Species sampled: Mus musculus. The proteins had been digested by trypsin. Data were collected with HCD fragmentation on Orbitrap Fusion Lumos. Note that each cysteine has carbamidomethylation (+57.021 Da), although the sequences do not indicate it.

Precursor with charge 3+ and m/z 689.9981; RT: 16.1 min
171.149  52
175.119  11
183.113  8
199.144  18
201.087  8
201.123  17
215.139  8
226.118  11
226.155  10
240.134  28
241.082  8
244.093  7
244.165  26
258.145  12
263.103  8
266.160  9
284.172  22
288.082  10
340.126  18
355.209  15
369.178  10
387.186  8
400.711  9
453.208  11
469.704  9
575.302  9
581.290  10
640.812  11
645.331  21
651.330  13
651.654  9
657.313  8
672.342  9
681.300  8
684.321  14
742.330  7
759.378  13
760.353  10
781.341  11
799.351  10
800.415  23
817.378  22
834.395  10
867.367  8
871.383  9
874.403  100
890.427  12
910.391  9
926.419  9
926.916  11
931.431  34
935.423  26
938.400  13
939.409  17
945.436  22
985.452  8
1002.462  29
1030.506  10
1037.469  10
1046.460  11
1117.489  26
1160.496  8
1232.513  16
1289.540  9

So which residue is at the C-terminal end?
Lysine (K)

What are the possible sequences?
#1 VVSDHLKENN[Deamidated]GDSSMVAHK [98%]

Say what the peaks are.
171.15 a_2, 199.14 b_2, 266.16 y_2-18, 284.17 y_2, 288.08 internal N[Deamidated]GD, 340.13 internal SDH, 355.21 y_3, 453.21 internal SDHL, 672.34 y_6, 684.32 precursor-17(3+), 742.33 b_14(2+), 759.38 y_7, 799.35 b_15-17(2+), 834.40 y_15(2+), 874.40 y_8, 926.42 y_17-18(2+), 926.92 y_17-17(2+), 931.43 y_9, 935.42 y_17(2+), 1046.46 y_10, 1160.50 y_11, 1289.54 y_12

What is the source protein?
Protein phosphatase 1E (Ppm1e, Q80TL0), residues 446 to 464.

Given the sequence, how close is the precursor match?
Taking 689.9970 as the calculated m/z, the error equals +1.6 ppm.

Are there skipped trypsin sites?
The sequence shows 1: after K7.